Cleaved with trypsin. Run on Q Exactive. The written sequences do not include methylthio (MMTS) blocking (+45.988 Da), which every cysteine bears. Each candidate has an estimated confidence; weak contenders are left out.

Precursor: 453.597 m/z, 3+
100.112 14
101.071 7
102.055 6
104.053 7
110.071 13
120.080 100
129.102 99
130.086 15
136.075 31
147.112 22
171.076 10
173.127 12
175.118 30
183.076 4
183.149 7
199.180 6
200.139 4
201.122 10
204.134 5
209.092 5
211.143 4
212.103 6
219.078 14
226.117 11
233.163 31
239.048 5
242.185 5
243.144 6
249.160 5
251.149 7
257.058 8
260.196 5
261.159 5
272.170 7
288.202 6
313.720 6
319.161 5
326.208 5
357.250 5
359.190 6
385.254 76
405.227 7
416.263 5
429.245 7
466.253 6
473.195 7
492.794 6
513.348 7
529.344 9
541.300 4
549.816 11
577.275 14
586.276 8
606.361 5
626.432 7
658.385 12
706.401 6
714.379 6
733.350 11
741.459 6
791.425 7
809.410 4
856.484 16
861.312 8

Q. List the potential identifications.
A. FLNKDDLKPIR
Confidence in the match: firm

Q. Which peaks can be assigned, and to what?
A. imm. F 120.08; y1 175.12; internal PI-CO 183.15; internal PI 211.14; a2 233.16; internal LK 242.19; b4-H2O(2+) 243.14; b2 261.16; y2 288.20; y5(2+) 313.72; y3 385.25; internal NKDD 473.20; y8(2+) 492.79; y4 513.35; y9-NH3(2+) 541.30; y9(2+) 549.82; y10(2+) 606.36; y5 626.43; b6 733.35; y6 741.46; y7 856.48

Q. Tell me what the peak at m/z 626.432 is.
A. The annotation at m/z 626.432 is y5, which stands for the last 5 residues (LKPIR), charge 1+.

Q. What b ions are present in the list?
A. b2 and b6.

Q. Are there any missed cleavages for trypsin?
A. Count: 1. Location: after K4.